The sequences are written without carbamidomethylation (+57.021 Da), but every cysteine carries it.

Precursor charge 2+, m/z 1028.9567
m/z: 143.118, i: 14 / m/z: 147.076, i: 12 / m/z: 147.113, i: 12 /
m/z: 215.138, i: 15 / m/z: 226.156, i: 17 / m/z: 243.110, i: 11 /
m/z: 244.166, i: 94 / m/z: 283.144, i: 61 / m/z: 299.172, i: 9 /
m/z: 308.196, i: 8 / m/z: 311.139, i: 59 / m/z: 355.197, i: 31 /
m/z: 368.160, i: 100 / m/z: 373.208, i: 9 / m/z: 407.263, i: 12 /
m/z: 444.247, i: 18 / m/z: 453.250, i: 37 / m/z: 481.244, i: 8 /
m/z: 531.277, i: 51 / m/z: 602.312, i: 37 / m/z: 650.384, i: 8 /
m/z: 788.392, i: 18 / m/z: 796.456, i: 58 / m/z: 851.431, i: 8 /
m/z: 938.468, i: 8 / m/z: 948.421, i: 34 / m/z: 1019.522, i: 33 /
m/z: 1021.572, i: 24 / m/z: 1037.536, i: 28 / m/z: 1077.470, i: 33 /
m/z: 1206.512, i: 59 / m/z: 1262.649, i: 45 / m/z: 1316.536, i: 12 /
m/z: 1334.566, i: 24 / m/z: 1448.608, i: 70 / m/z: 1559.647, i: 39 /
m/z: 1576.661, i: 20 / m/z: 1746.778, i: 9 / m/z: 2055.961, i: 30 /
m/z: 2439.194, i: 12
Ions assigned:
147.113 → y1 +K
244.166 → y2 +P
373.208 → y3 +E
444.247 → y4 +A
531.277 → y5 +S
602.312 → y6 +A
788.392 → y7 +W
948.421 → y8 +C
1077.470 → y9 +E
1206.512 → y10 +E
1334.566 → y11 +Q
1448.608 → y12 +N
1576.661 → y13 +Q
1746.778 → y15 +GI
311.139 → b2 +YF
368.160 → b3 +G
481.244 → b4 +I
226.156 → y2-H2O
355.197 → y3-H2O
1559.647 → y13-NH3
283.144 → a2
453.250 → a4
243.110 → internal-QN
299.172 → internal-GIQ
Proposed peptides:
#1 YFGIQNQEECWASAEPK (confidence 0.99)
Modified residues: only the fixed ones
Theoretical neutral mass: 2055.8996 Da
Error: -0.4 ppm
Backbone bonds with an ion: 15 of 16
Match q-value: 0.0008
Protein match: Uncharacterized protein (NEMVEDRAFT_v1g208719, A7S971)
Residues: 68-84
Taxon: Nematostella vectensis
Precursor neutral mass: 2055.899 Da
Termini: one end was not made by the enzyme
Order not fixed by the main ion series: Y1-F2

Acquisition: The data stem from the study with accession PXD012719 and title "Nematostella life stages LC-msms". The sample was sourced from Nematostella vectensis. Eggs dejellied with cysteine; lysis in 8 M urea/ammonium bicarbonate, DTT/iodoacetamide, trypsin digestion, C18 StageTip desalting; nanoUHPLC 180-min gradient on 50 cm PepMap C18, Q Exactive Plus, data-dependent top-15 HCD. Proteins were proteolysed with trypsin. Fragment peaks have been charge-reduced to 1+ wherever their charge could be determined.